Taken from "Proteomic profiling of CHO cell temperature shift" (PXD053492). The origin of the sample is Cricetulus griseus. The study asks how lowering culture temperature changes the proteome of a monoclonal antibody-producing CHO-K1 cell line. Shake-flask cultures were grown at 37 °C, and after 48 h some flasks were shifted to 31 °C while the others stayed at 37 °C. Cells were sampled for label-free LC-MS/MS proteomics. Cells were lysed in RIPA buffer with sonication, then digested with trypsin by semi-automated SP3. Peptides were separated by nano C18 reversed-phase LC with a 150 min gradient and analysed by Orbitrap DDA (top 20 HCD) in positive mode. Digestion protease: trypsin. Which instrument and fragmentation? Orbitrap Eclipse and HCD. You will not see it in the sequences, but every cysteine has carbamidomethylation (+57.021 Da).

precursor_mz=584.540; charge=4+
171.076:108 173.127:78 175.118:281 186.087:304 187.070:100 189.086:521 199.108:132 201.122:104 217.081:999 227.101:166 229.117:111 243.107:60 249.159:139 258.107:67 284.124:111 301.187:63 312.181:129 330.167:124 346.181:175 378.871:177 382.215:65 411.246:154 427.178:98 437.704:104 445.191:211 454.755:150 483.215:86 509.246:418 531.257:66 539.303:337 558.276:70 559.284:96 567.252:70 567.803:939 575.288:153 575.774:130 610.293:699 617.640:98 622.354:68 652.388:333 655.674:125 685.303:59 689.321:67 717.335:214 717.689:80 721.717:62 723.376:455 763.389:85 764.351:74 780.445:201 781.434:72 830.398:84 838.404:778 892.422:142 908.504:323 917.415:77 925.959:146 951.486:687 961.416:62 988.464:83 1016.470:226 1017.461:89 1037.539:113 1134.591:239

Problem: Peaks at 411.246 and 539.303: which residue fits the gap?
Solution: Observed 128.057, residue mass 128.059, matched to glutamine (Q).

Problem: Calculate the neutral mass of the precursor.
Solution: Taking the proton mass 1.00728 off the m/z and then multiplying by 4 gives 2334.131 Da.

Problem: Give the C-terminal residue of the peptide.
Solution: Arginine, written R.

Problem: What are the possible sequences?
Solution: NAGEIGEMKDGVPEGAQLQVHR (very high)

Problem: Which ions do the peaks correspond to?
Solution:
y1 175.118
y3 411.246
y4 539.303
y5 652.388
y6 780.445
y8 908.504
y8^2 454.755
y9 1037.539
y10 1134.591
y10^2 567.803
y10^3 378.871
y17^2 925.959
y17^3 617.640
b2 186.087
b3 243.107
y6-17^2 382.215
y10-17^2 559.284
int. AGE 258.107
int. PEG 284.124
int. PEGAQ 483.215

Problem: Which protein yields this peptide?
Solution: Y box protein 3 (A0A8C2MGZ1), residues 183 to 204.

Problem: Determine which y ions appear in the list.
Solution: y1, y3, y4, y5, y6, y8, y9, y10 and y17.

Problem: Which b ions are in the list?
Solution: b2 and b3.